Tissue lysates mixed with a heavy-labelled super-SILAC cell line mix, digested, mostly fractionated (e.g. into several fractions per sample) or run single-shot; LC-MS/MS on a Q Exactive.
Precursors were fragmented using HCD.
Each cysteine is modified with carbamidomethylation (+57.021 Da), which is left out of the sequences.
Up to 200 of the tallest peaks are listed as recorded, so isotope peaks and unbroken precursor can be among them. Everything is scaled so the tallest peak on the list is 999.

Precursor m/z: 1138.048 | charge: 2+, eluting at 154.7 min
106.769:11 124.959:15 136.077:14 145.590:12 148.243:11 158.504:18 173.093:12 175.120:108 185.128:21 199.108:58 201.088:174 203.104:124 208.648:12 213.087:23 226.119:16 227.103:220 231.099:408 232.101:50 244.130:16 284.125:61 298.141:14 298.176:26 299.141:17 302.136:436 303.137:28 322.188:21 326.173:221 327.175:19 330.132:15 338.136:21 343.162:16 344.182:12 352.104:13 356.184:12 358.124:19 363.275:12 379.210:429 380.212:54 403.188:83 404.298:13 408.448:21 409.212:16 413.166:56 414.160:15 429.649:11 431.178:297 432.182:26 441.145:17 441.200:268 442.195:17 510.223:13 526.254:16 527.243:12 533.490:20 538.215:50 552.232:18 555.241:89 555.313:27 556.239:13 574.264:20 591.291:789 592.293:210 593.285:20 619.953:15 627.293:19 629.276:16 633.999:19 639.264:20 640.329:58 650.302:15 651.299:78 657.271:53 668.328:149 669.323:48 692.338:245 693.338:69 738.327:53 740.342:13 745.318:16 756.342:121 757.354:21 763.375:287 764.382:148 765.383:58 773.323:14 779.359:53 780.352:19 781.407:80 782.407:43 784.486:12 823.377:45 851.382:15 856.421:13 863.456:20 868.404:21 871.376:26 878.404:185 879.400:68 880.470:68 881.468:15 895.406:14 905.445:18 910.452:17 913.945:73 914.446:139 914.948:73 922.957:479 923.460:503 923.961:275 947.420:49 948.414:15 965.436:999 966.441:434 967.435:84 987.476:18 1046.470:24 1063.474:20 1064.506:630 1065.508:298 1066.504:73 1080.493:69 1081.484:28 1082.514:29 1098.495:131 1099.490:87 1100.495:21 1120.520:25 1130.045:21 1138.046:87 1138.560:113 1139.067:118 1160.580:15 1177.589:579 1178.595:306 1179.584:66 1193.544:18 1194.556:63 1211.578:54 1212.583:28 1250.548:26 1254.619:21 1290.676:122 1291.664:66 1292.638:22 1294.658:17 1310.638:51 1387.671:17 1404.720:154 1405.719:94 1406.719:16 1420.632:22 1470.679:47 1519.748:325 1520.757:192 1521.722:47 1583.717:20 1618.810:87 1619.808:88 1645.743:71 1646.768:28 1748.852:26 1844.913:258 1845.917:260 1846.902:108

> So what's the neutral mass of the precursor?
2274.081 Da, calculated as (m/z − 1.00728) × 2.

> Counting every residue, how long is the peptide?
21 residues in total.

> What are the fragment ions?
- y1 +R, 175.120
- y2 +F, 322.188
- y3 +G, 379.210
- y5 +PD, 591.291
- y6 +T, 692.338
- y7 +A, 763.375
- y8 +D, 878.404
- y9 +S, 965.436
- y10 +V, 1064.506
- y11 +L, 1177.589
- y12 +L, 1290.676
- y13 +N, 1404.720
- y14 +D, 1519.748
- y15 +V, 1618.810
- y17 +PE, 1844.913
- y17²⁺, 922.957
- y18²⁺ +E, 987.476
- b2 +TE, 231.099
- b3 +A, 302.136
- b4 +E, 431.178
- b6 +PE, 657.271
- b7 +V, 756.342
- b8 +D, 871.376
- b10 +NL, 1098.495
- b11 +L, 1211.578
- b12 +V, 1310.638
- y5-NH3, 574.264
- y9-H2O, 947.420
- y17-H2O²⁺, 913.945
- y17-NH3²⁺, 914.446
- b2-H2O, 213.087
- b3-H2O, 284.125
- b4-H2O, 413.166
- b5-H2O, 510.223
- b6-H2O, 639.264
- b7-H2O, 738.327
- b10-H2O, 1080.493
- b11-NH3, 1194.556
- b12-H2O, 1292.638
- a2, 203.104
- a6, 629.276
- p²⁺, 1138.046
- int(AT), 173.093
- int(TP), 199.108
- int(EA), 201.088
- int(EP), 227.103
- int(AEP), 298.141
- int(PEV), 326.173
- int(EAE), 330.132
- int(DNL), 343.162
- int(PEVD), 441.200
- int(PEVDN), 555.241
- int(PEVDNL), 668.328
- b2 13C, 232.101
- b3 13C, 303.137
- int(PEV) 13C, 327.175
- y3 13C, 380.212
- b4 13C, 432.182
- y5 13C, 592.293
- y6 13C, 693.338
- y7 13C, 764.382
- y7 13C2, 765.383
- y8 13C, 879.400
- y17-NH3²⁺ 13C, 914.948
- y17²⁺ 13C, 923.460
- y17²⁺ 13C2, 923.961
- y9 13C, 966.441
- y10 13C, 1065.508
- y10 13C2, 1066.504
- b10 13C, 1099.490
- b10 13C2, 1100.495
- y11 13C, 1178.595
- b11 13C, 1212.583
- y13 13C, 1405.719
- y13 13C2, 1406.719
- y14 13C, 1520.757
- y15 13C, 1619.808
- y17 13C, 1845.917

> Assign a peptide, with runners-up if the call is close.
TEAEPEVDNLLVSDATPDGFR (very strong)

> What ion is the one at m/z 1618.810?
The m/z 1618.810 peak is y15, meaning the last 15 residues (VDNLLVSDATPDGFR), charge 1+.

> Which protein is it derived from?
Tenascin (TNC, P24821), residues 1617 to 1637.

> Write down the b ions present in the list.
b2, b3, b4, b6, b7, b8, b10, b11 and b12.